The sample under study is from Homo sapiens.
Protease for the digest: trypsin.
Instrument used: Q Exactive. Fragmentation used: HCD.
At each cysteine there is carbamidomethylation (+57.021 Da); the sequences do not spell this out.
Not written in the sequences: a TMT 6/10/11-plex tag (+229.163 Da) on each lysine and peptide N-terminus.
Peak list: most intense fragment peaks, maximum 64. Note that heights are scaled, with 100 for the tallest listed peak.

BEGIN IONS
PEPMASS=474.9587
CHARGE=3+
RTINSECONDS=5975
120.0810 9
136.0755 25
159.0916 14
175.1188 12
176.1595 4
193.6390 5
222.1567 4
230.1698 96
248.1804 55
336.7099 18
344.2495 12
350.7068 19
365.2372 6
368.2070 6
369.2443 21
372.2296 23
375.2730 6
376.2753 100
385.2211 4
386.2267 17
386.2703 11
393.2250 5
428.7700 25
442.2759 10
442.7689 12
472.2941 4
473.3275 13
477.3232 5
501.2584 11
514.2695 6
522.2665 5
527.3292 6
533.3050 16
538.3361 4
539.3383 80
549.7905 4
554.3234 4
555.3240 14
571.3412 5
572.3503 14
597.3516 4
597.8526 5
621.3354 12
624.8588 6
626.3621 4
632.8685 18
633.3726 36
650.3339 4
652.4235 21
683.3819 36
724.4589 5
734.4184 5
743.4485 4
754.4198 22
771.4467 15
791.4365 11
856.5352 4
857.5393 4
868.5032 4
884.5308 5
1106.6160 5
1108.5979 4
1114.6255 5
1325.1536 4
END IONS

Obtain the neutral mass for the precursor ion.
1421.854 Da, the result of (m/z minus 1.00728) times 3.

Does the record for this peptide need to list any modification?
The answer is no.

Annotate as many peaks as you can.
mz,ion
376.2753,y1 +K
539.3383,y2 +Y
652.4235,y3 +I
386.2703,b1 +R
193.6390,b1^2
572.3503,b2 +W
350.7068,b3^2 +Q
771.4467,b4 +A
386.2267,b4^2
884.5308,b5 +I
442.7689,b5^2
555.3240,b2-NH3
683.3819,b3-NH3
754.4198,b4-NH3
743.4485,a4
856.5352,a5
136.0755,immonium Y
159.0916,immonium W
230.1698,whole tag
857.5393,a5 isotope

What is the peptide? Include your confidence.
1) RWQAIYK	confident, 99%

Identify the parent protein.
Calpain small subunit 1 (CAPNS1, P04632), residues 173 to 179.

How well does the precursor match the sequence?
We calculate m/z 474.9589, so the error is -0.4 ppm.

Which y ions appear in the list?
y1, y2 and y3.

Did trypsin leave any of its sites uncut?
Uncut after R1; total 1.